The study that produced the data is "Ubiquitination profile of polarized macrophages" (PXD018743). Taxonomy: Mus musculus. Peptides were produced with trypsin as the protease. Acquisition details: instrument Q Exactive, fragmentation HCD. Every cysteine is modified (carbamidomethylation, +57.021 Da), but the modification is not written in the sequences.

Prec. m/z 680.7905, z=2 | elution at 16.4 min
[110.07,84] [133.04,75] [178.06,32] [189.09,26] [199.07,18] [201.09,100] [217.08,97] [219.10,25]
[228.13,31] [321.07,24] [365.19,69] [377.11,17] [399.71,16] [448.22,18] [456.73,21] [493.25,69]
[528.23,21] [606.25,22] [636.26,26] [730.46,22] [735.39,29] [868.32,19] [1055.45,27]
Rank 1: INHQK[+114.0429]CCSEA
Probability correct: 99%
Mods: a diglycine remnant of ubiquitin on K5 | Molecular formula: C52H85N19O20S2 | Error: +0.4 ppm | Share of listed intensity explained: 87% | Bond coverage: 8 of 9 | Source protein: Neuropilin-2 (Nrp2, O35375) | Residues: 922-931 | Taxon: Mus musculus | Precursor neutral mass: 1359.566 Da
Peak labels:
[110.07,84](immonium H) [133.04,75](immonium C(cam)) [178.06,32](?) [189.09,26](int(SE-CO)) [199.07,18](int(SE-H2O)) [201.09,100](y2-H2O+) [217.08,97](int(SE)) [219.10,25](y2+)
[228.13,31](b2+) [321.07,24](int(CC)) [365.19,69](b3+) [377.11,17](int(CSE)) [399.71,16](?) [448.22,18](b6++) [456.73,21](?) [493.25,69](b4+)
[528.23,21](b7++) [606.25,22](?) [636.26,26](b9++) [730.46,22](?) [735.39,29](b5+) [868.32,19](y6+) [1055.45,27](b7+)